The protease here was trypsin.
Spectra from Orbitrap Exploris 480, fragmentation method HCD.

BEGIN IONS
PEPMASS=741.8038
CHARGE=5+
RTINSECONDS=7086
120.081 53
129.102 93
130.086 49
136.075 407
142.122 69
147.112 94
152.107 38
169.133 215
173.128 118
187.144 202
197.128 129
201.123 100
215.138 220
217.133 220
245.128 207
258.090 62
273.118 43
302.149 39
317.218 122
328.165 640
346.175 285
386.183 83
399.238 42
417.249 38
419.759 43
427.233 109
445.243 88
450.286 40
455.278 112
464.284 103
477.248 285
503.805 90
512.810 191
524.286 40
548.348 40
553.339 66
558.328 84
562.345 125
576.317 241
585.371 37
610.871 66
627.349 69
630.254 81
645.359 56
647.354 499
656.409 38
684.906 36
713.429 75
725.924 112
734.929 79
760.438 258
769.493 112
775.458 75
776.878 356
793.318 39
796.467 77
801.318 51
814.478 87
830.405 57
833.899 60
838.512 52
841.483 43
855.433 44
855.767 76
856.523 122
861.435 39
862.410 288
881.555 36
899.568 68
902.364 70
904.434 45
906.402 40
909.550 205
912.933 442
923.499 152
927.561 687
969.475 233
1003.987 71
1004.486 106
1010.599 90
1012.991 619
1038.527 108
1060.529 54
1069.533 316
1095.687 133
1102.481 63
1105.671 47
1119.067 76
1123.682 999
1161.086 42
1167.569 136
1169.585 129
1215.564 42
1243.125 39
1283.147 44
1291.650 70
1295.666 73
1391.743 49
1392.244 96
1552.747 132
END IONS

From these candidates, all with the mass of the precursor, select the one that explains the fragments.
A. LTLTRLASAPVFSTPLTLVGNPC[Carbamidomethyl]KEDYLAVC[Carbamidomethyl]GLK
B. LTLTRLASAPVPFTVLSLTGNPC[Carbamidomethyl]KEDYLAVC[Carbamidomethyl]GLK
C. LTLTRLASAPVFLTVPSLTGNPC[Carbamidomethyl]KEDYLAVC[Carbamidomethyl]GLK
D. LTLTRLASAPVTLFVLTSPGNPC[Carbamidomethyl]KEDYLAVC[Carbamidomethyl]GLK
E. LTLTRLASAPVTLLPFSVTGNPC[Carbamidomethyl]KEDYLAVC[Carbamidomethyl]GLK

Choice B (LTLTRLASAPVPFTVLSLTGNPC[Carbamidomethyl]KEDYLAVC[Carbamidomethyl]GLK). The number of matched b and y ions is 26 for A, 35 for B, 29 for C, 26 for D and 27 for E.

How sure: secure
Assigned peaks: 120.081 imm. F, 129.102 y1-H2O, 130.086 y1-NH3, 136.075 imm. Y, 147.112 y1, 173.128 int. TV-CO, 187.144 a2, 197.128 b2-H2O, 201.123 int. TV, 215.138 b2, 217.133 int. PF-CO, 245.128 int. PF, 258.090 int. PC[Carbamidomethyl], 273.118 int. TGN, 317.218 y3, 328.165 int. PFT-H2O, 346.175 int. PFT, 386.183 int. PC[Carbamidomethyl]K, 419.759 b8-H2O^2, 445.243 int. VPFT, 455.278 b9-H2O^2, 464.284 b9^2, 477.248 y4, 503.805 b10-H2O^2, 512.810 b10^2, 553.339 b11-H2O^2, 558.328 int. PFTVL, 562.345 b11^2, 576.317 y5, 585.371 b5, 610.871 b12^2, 630.254 int. PC[Carbamidomethyl]KED, 645.359 int. PFTVLS, 647.354 y6, 725.924 b14-H2O^2, 734.929 b14^2, 760.438 y7, 769.493 b7, 775.458 b15-H2O^2, 776.878 y13^2, 793.318 int. PC[Carbamidomethyl]KEDY, 833.899 y14^2, 838.512 b8-H2O, 856.523 b8, 861.435 y23^3, 862.410 y15^2, 899.568 a9, 909.550 b9-H2O, 912.933 y16^2, 923.499 y8, 927.561 b9, 969.475 y17^2, 1003.987 y18-H2O^2, 1004.486 y18-NH3^2, 1012.991 y18^2, 1038.527 y9, 1060.529 y19-H2O^2, 1069.533 y19^2, 1095.687 a11, 1105.671 b11-H2O, 1119.067 y20^2, 1123.682 b11, 1161.086 y21-NH3^2, 1167.569 y10, 1169.585 y21^2, 1243.125 y22^2, 1283.147 y23-NH3^2, 1291.650 y23^2, 1295.666 y11, 1391.743 b26^2, 1392.244 b26^2 M+1, 1552.747 y13